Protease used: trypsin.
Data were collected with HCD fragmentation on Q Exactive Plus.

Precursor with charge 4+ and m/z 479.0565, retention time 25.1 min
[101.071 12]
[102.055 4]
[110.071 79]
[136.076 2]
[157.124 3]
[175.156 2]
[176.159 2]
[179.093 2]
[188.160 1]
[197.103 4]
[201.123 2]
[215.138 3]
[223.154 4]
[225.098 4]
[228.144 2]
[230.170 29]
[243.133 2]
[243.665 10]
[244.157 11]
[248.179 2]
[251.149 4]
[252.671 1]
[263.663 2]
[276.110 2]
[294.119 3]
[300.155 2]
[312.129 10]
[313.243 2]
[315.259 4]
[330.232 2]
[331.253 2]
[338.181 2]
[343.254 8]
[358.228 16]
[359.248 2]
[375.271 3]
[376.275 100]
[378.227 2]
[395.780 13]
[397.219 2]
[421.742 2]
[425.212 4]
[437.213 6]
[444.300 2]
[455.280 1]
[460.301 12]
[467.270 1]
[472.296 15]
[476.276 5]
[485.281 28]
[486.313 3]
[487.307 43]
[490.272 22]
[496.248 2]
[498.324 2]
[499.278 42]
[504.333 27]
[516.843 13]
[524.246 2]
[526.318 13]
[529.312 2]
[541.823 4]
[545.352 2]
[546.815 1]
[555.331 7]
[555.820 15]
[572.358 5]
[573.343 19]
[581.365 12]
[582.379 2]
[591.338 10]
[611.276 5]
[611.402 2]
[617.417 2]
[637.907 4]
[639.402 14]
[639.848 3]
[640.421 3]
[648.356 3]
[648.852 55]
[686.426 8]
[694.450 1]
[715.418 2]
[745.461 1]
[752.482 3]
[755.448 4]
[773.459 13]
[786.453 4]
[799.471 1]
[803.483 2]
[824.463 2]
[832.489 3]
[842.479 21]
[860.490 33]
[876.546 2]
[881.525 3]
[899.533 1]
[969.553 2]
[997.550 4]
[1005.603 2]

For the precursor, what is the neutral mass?
Neutral mass: 1912.197 Da; formula: (m/z − 1.00728) × 4.

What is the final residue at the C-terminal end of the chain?
That is lysine (K).

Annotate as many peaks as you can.
101.071: Imm-Q
102.055: Imm-E
230.170: whole tag
300.155: internal-LEG
330.232: a1
358.228: b1
359.248: y1-NH3
376.275: y1
395.780: y3²⁺
455.280: b2
460.301: y4²⁺
498.324: a3
516.843: y5²⁺
526.318: b3
572.358: y6-H2O²⁺
581.365: y6²⁺
611.402: a4
637.907: y7²⁺
639.402: b4
694.450: y8²⁺
752.482: b5
881.525: b6

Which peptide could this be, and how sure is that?
[+229.1629]-QPALLELEGK[+229.1629]K[+229.1629]
Match probability: 99%
Probable second peptide in the scan: [+229.1629]-IETLSSHIADIQK[+229.1629], 4+, precursor 479.03. Ions: b2 472.296, y2 504.333, b3 573.343, y3 617.417, b4 686.426, b5 773.459, y5 803.483, b6 860.490, b7 997.550